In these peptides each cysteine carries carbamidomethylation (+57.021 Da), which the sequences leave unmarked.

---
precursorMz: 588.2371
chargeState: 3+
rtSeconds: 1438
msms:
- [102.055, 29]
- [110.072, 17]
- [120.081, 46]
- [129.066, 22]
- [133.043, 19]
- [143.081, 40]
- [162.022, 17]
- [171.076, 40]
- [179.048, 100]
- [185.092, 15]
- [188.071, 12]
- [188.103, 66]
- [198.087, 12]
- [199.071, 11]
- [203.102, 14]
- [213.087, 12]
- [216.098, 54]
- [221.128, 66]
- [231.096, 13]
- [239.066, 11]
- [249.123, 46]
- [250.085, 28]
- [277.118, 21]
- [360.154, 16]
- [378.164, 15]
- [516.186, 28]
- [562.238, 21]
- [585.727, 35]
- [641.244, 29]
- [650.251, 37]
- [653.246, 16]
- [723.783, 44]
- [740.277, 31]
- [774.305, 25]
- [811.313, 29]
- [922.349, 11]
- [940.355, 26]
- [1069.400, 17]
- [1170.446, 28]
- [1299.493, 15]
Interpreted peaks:
179.048 y1+ +C
250.085 y2+ +A
516.186 y4+ +HE
653.246 y5+ +H
740.277 y6+ +S
811.313 y7+ +A
940.355 y8+ +E
1069.400 y9+ +E
1170.446 y10+ +T
585.727 y10++
1299.493 y11+ +E
650.251 y11++
723.783 y12++ +F
774.305 y13++ +T
216.098 b2+ +NT
922.349 y8-H2O+
641.244 y11-H2O++
198.087 b2-H2O+
199.071 b2-NH3+
188.103 a2+
185.092 internal TT-H2O
203.102 internal TT
213.087 internal ET-H2O
221.128 internal TF-CO
231.096 internal ET
249.123 internal TF
277.118 internal FE
360.154 internal TFE-H2O
378.164 internal TFE
102.055 imm E
110.072 imm H
120.081 imm F
133.043 imm C(cam)
Match: NTTFETEEASHHEAC (firm, 99%)
Mods: only the fixed ones; Formula: C71H103N21O30S; Mass error: -0.3 ppm; Matched intensity: 86%; Source protein: Septin-8 (SEPTIN8, Q92599); Position in protein: 66-80; Species: Homo sapiens; Stretches of unproven order: N1-T2, H12-E13

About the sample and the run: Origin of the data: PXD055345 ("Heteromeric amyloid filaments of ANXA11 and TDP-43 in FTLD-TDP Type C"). Biological source: Homo sapiens. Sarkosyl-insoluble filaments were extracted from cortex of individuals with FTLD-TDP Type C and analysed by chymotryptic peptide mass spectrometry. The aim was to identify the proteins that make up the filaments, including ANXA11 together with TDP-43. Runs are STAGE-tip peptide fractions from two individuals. Conditions of this sample: material: prefrontal cortex, sarkosyl-insoluble filament extract; clinical group: FTLD-TDP type C; extract: sarkosyl-insoluble, chymotrypsin digest; fraction: 1. For digestion, chymotrypsin was used. The instrument in this experiment was Q Exactive Plus; ions were fragmented by HCD.